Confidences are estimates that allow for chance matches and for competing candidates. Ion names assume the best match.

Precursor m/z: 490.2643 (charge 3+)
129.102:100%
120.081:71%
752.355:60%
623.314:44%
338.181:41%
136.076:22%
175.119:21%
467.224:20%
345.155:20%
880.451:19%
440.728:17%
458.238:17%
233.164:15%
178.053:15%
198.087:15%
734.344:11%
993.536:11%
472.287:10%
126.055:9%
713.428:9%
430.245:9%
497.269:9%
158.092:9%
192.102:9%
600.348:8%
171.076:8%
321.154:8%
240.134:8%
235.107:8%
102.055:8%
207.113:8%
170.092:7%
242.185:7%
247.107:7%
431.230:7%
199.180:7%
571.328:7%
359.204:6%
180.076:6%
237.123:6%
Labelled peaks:
y1 +R: 175.12
y2 +Y: 338.18
y3 +E: 467.22
y5 +GV: 623.31
y6 +E: 752.36
y7 +K: 880.45
y7++: 440.73
y8 +L: 993.54
y8++: 497.27
y1-NH3: 158.09
y2-NH3: 321.15
y6-H2O: 734.34
b2-H2O: 198.09
b3-H2O: 345.16
b4-H2O: 458.24
b5-H2O: 571.33
internal SF-CO: 207.11
internal SF: 235.11
internal LK: 242.19
immonium E: 102.06
immonium F: 120.08
immonium Y: 136.08
Sequence: QSFILKEGVEYR [99%]
Calculated mass: 1467.7722 Da | Matched intensity: 65% | Bonds covered: 7 of 11 | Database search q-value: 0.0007

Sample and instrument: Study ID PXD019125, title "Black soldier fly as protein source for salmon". The origin of the sample is Salmo salar. Conditions of this sample: material: skin mucus; time: 7 weeks of feeding. The sample was digested using trypsin. Data were collected with HCD fragmentation on Q Exactive.